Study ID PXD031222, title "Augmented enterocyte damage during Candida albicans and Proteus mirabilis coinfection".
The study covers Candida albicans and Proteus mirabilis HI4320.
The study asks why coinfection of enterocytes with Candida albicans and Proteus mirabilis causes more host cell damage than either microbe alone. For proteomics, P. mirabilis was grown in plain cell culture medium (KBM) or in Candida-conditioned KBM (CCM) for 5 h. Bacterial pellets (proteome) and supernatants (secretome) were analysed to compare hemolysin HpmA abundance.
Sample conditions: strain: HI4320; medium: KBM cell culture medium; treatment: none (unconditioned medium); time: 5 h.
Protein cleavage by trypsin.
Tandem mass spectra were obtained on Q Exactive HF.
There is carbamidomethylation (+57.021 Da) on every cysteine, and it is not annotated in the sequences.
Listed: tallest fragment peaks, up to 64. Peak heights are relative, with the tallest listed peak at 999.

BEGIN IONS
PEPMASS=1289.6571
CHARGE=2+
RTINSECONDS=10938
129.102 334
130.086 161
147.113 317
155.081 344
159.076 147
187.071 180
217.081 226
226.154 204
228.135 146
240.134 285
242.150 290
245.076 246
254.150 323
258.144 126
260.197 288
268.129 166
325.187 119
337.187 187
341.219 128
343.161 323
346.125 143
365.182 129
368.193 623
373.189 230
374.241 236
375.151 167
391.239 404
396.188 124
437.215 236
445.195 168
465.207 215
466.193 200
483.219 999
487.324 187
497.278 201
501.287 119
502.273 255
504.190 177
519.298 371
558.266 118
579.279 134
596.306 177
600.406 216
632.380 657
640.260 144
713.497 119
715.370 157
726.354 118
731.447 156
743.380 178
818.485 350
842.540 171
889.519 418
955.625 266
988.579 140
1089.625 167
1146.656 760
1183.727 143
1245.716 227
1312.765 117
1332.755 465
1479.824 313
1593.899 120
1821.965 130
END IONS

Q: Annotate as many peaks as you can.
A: y1 (147.11) | y2 (260.20) | y3 (391.24) | y4 (519.30) | y5 (632.38) | y6 (731.45) | y7 (818.49) | y8 (889.52) | y9 (988.58) | y10 (1089.63) | y11 (1146.66) | y12 (1245.72) | y13 (1332.76) | y14 (1479.82) | y17 (1821.97) | b2 (159.08) | b4 (375.15) | b5 (504.19) | y1-H2O (129.10) | y1-NH3 (130.09) | y4-H2O (501.29) | y4-NH3 (502.27) | b7-H2O (640.26) | internal VGT-H2O (240.13) | internal PGV (254.15) | internal VGT (258.14) | internal VLQ (341.22) | internal NDL (343.16) | internal TDE (346.13) | internal PGVN (368.19) | internal LQM (373.19) | internal PGVND (483.22) | internal PGVNDL (596.31)

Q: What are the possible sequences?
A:
- ASTDEPGVNDLFSVGTVASVLQMLK [99%]

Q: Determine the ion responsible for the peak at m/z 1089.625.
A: Peak m/z 1089.625 -> y10: the last 10 residues (TVASVLQMLK), charge 1+.

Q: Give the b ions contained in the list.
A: b2, b4 and b5.